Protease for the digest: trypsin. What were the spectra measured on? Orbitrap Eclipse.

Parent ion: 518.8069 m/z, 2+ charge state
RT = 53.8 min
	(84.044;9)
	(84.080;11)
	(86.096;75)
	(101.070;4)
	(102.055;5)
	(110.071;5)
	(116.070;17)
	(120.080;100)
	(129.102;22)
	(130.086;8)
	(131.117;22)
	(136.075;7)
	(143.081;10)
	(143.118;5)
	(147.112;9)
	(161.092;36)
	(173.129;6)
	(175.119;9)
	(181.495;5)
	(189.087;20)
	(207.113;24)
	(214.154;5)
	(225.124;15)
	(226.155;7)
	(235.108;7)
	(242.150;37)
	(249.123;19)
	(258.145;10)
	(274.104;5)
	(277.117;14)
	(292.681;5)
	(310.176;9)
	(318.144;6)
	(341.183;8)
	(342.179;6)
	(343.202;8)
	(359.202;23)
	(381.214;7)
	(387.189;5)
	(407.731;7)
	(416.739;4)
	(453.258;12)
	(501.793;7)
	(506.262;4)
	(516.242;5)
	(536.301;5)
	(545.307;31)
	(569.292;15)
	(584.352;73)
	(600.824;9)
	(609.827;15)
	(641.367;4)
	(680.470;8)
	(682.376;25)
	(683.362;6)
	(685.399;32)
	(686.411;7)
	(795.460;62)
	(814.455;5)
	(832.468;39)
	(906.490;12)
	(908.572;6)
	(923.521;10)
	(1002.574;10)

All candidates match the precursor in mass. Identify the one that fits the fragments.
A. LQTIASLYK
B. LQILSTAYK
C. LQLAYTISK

The peptide is LQILSTAYK (B). How many b and y ions match? 6 for A, 8 for B and 5 for C.

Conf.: high, 99%
Fragment annotation: imm Q-NH3 (84.044), imm K-NH3 (84.080), imm L/I (86.096), imm Q (101.070), y1-H2O+ (129.102), y1-NH3+ (130.086), imm Y (136.075), y1+ (147.112), a2+ (214.154), b2-NH3+ (225.124), b2+ (242.150), y2+ (310.176), y3+ (381.214), y8-H2O++ (453.258), y5+ (569.292), y6+ (682.376), y7+ (795.460), y8-NH3+ (906.490), y8+ (923.521)
Further peaks fit a co-eluting peptide: TSFESGLFTPKPSR, 3+, precursor 518.60. Ions: y1+ (175.119), b2+ (189.087), y3+ (359.202), y5+ (584.352), y6+ (685.399), y7+ (832.468), y9+ (1002.574)